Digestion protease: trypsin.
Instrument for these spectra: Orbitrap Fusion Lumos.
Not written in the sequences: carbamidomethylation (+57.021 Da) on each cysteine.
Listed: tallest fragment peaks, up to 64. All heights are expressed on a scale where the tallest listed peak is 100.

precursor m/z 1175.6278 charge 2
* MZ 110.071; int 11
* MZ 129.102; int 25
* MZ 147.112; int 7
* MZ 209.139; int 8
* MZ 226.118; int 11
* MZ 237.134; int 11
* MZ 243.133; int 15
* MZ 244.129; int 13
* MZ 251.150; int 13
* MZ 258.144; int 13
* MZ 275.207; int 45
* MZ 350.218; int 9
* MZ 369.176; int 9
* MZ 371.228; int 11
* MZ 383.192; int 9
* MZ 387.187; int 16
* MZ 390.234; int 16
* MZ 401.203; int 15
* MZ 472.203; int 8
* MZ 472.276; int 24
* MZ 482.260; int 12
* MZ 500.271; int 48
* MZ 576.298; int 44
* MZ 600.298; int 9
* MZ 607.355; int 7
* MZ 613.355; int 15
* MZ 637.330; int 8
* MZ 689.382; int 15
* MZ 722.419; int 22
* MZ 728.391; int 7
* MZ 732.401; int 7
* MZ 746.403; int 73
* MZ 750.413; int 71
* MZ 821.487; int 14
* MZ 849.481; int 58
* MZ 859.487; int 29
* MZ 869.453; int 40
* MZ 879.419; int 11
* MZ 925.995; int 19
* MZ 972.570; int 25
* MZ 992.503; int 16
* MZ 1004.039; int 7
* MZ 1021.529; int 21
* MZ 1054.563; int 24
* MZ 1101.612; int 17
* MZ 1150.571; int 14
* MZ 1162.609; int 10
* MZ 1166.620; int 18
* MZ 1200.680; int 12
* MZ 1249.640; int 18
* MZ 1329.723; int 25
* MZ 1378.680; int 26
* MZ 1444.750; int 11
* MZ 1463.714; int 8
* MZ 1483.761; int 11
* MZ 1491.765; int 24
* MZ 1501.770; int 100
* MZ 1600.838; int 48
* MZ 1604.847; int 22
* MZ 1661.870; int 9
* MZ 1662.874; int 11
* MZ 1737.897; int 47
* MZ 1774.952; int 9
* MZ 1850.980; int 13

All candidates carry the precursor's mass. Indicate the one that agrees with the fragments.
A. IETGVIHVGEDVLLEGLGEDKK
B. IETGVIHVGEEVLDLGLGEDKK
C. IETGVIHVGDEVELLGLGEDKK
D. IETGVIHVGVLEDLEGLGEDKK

Answer: C

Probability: 0.99
Annotation:
110.071: H immonium
129.102: y1-H2O
147.112: y1
209.139: internal HV-CO
237.134: internal HV
243.133: b2
244.129: internal DK
251.150: internal IH
258.144: internal TGV
275.207: y2
350.218: internal VIH
371.228: internal TGVI
383.192: b4-H2O
387.187: internal ETGV
390.234: y3
401.203: b4
472.276: a5
482.260: b5-H2O
500.271: b5
576.298: y5
613.355: b6
689.382: y6
722.419: a7
728.391: y7-H2O
732.401: b7-H2O
746.403: y7
750.413: b7
821.487: a8
849.481: b8
859.487: y8
869.453: y16++
925.995: y17++
972.570: y9
1004.039: y19++
1021.529: b10
1054.563: y20++
1101.612: y10
1150.571: b11
1166.620: p-H2O++
1200.680: y11
1249.640: b12
1329.723: y12
1378.680: b13
1444.750: y13
1483.761: y14-H2O
1491.765: b14
1501.770: y14
1600.838: y15
1604.847: b15
1661.870: b16
1662.874: b16 13C
1737.897: y16
1774.952: b17
1850.980: y17